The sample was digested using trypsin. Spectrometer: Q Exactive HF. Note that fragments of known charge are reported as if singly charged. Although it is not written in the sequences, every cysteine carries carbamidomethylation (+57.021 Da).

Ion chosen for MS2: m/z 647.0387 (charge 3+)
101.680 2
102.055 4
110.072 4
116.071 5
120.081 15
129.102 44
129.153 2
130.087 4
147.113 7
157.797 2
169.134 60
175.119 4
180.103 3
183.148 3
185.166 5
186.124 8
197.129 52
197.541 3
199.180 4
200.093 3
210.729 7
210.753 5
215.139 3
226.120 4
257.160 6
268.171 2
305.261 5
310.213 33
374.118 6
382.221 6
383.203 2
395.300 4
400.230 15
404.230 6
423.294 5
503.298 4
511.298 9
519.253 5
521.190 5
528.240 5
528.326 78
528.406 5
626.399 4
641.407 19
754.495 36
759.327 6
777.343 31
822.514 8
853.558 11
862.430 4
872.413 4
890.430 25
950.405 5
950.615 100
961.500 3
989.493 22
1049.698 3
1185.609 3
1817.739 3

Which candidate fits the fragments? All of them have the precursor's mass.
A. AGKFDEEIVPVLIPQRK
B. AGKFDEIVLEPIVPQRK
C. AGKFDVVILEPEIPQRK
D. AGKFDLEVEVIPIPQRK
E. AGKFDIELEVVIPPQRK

Answer A: AGKFDEEIVPVLIPQRK. Series b and y, matched ions: 14 for A, 5 for B, 6 for C, 8 for D and 5 for E.

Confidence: near certain, 99%
Labelled peaks:
  102.055 imm E
  120.081 imm F
  129.102 y1-H2O
  130.087 y1-NH3
  147.113 y1
  169.134 internal VP-CO
  186.124 internal GK
  197.129 internal VP
  226.120 internal PQ
  257.160 b3
  310.213 internal IVP
  374.118 internal DEE
  382.221 internal PQR
  404.230 b4
  423.294 internal PVLI
  511.298 y4-NH3
  519.253 b5
  521.190 internal FDEE
  528.326 y4
  641.407 y5
  754.495 y6
  759.327 b7-H2O
  777.343 b7
  853.558 y7
  862.430 a8
  872.413 b8-H2O
  890.430 b8
  950.615 y8
  961.500 a9
  989.493 b9
  1049.698 y9
  1185.609 b11